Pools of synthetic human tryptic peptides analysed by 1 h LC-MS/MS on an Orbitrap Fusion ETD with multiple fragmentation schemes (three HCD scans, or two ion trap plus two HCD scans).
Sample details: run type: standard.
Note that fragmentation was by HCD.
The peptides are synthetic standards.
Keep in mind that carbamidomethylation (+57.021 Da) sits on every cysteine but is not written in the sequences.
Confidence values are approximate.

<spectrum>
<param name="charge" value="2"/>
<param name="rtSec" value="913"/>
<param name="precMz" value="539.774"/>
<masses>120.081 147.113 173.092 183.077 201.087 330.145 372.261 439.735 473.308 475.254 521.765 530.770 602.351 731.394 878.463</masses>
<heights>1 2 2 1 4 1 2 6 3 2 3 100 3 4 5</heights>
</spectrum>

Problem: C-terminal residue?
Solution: Lysine (K).

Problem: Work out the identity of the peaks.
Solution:
  530.770 precursor-18^2
  439.735 y7^2
  878.463 y7
  201.087 b2
  731.394 y6
  602.351 y5
  473.308 y4
  372.261 y3
  475.254 y8^2
  147.113 y1
  173.092 a2
  120.081 imm F
  183.077 b2-18
  330.145 b3-18

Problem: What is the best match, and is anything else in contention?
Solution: EAFEETPKK - high

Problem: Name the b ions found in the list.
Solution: b2.